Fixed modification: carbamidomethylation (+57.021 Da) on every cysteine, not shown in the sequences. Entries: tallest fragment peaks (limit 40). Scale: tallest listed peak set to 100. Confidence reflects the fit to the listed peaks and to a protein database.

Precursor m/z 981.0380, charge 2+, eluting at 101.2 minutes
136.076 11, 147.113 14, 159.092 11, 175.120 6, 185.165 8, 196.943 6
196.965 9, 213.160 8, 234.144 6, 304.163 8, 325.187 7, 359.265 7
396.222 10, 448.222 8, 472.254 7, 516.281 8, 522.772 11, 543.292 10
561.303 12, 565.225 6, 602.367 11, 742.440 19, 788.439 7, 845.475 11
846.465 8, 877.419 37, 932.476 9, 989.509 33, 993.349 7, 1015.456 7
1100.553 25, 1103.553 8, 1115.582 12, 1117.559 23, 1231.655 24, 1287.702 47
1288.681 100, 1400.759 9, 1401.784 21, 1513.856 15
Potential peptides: {"AFSAALLGIQGSGWGWLVK": "99%"}
Modified residues: none
Molecular formula: C94H141N23O23
Calculated mass: 1960.0571 Da
Precursor error: +2.2 ppm
Bonds covered: 10 of 18
Taxon: Sordaria macrospora
Precursor neutral mass: 1960.061 Da
Peak assignments:
- y1, 147.11
- immonium W, 159.09
- int. LV-CO, 185.17
- int. LV, 213.16
- y3, 359.27
- b5, 448.22
- b6-H2O, 543.29
- b6, 561.30
- y5, 602.37
- y6, 788.44
- y7, 845.48
- y9, 989.51
- y10-NH3, 1100.55
- y10, 1117.56
- y12, 1287.70
- y13, 1400.76
- y14, 1513.86

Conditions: The sample was taken from Sordaria macrospora. Peptides were produced with trypsin as the protease.